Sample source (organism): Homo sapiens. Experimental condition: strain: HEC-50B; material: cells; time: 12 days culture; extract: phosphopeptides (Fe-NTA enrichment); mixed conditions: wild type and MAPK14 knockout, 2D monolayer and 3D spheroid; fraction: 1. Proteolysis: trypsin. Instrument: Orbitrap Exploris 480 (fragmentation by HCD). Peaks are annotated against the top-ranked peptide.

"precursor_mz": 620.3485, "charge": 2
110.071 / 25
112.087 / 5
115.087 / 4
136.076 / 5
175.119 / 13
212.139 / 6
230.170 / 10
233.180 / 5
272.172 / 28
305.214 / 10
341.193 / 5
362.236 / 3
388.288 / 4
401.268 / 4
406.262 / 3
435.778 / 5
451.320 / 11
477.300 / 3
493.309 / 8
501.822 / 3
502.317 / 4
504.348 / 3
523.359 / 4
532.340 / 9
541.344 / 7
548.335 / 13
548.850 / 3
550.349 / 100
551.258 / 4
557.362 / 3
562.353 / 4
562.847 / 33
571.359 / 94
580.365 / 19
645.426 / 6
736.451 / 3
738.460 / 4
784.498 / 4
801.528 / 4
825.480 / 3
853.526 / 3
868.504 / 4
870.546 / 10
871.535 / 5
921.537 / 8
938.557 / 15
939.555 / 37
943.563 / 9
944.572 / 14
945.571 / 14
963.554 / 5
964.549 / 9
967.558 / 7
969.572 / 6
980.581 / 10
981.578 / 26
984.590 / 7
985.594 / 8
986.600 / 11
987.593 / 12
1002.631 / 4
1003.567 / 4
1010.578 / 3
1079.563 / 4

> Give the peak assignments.
112.087 imm R-NH3, 175.119 y1, 272.172 y2, 305.214 cleaved tag, 341.193 y3-H3PO4, 362.236 b1, 401.268 b5 2+, 435.778 b6-H3PO4 2+, 504.348 a3, 532.340 b3, 571.359 prec-H3PO4 2+, 645.426 b4, 784.498 b5-NH3, 801.528 b5, 870.546 b6-H3PO4

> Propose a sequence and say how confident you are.
[TMTpro]-GGLIRS[Phospho]PR (prob. 99%)

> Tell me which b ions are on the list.
b1, b3, b4 and b5.